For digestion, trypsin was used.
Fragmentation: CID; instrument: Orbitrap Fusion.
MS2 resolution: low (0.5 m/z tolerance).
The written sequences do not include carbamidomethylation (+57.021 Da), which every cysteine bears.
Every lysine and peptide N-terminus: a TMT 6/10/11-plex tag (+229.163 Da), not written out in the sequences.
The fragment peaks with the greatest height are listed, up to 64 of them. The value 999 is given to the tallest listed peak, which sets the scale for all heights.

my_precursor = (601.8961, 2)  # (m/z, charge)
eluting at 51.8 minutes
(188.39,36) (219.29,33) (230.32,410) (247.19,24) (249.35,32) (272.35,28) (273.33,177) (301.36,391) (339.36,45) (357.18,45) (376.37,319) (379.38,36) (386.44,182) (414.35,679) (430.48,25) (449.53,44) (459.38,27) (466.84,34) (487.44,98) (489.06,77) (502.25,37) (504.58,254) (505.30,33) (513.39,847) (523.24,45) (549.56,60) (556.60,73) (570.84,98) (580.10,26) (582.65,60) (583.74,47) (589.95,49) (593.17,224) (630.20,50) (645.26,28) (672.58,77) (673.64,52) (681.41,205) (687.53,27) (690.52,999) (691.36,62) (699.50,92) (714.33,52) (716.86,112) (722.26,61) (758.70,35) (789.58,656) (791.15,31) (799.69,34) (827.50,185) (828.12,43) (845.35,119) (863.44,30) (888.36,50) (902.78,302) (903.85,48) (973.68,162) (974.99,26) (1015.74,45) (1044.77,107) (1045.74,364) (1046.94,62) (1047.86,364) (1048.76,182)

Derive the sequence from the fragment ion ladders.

In neutral form, the 2+ precursor at m/z 601.8961 has a mass of 1201.778 Da.

y ladder, starting at 19.018 for water plus a proton, read from the C-terminus:
y1 376.37: +357.35 = K(+229.16)
y2 504.58: +128.21 = Q
y(n) 690.52: +185.94 = tentatively W, or A + D, or E + G, or S + V, order unknown
y(n) 789.58: +99.06 = V
y(n) 902.78: +113.20 = L/I
From: last y ion; to: whole peptide (MH+); difference: 300.00 = A with the terminal +229.16

b series, N-terminal end first, starting from the mass of a proton (1.007):
b1 301.36: +300.35 = A with the terminal +229.16
b2 414.35: +112.99 = L/I
b3 513.39: +99.04 = V
b(n) 699.50: +186.11 = tentatively W, or A + D, or E + G, or S + V, order unknown
b(n) 827.50: +128.00 = Q
From the final b ion to the whole peptide (MH+ minus water): 357.27 = K(+229.16)

Together the steps give ALV<186.11>QK, with each open stretch written as its mass. Leu and Ile weigh the same, so both are written L.

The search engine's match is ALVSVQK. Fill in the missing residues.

Gap 186.11 -> SV (186.100)
The whole peptide comes to 1201.780 Da, against 1201.778 measured.

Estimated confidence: 0.95
Peak annotations: 690.52 (y4); 513.39 (b3); 414.35 (b2); 789.58 (y5); 301.36 (b1); 376.37 (y1); 902.78 (y6); 504.58 (y2); 593.17 (parent-H2O²⁺); 681.41 (b5-H2O); 827.50 (b6); 386.44 (a2 or y5-H2O²⁺); 273.33 (a1); 487.44 (y2-NH3); 699.50 (b5); 672.58 (y4-H2O); 691.36 (y4 13C); 903.85 (y6 13C)